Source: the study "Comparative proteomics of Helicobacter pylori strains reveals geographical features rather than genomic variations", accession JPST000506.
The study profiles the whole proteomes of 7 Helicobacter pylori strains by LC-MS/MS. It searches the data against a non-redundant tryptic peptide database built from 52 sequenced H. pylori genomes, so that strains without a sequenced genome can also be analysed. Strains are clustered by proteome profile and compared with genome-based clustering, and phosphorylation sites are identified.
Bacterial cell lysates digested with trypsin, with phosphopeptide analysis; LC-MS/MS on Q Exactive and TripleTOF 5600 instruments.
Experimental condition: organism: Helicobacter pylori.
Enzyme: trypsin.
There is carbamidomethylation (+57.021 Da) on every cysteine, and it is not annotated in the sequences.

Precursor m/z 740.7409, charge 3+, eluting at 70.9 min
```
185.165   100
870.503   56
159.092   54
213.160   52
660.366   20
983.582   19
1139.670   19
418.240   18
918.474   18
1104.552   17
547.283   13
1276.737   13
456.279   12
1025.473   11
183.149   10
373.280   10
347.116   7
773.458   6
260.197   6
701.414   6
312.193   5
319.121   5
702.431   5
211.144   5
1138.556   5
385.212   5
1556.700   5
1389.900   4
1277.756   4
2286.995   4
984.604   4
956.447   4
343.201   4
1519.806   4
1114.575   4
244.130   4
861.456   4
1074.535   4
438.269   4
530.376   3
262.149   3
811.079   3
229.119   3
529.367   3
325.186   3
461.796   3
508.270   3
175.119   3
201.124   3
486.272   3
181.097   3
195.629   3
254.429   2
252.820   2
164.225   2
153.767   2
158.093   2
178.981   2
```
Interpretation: IVIDLM[Oxidation]GADHGVLPIIEGVSR
Assignment confidence: near certain
Error: +1.1 ppm
Intensity explained: 58%
Bond coverage: 11 of 20
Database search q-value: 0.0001
From protein: Phosphate acyltransferase (plsX, Q9ZMN1)
Species: Helicobacter pylori
Stretches of unproven order: I1-V2, I3-D9, P14-I15, G18-V19
Assigned peaks: 158.093: y_1-NH3; 175.119: y_1; 183.149: internal LP-CO; 185.165: a_2; 201.124: internal ID-CO; 211.144: internal LP; 213.160: b_2; 229.119: internal ID; 244.130: internal GVS; 262.149: y_2; 418.240: y_4; 547.283: y_5; 660.366: y_6; 870.503: y_8; 983.582: y_9; 1138.556: b_11; 1139.670: y_11; 1276.737: y_12
Probable co-eluting peptide: VDKIPTLWCWGCGDGVILK, charge 3, m/z 739.71; its peaks: 260.197: y_2; 373.280: y_3; 456.279: b_4; 529.367: y_5; 701.414: y_7; 918.474: y_9; 1104.552: y_10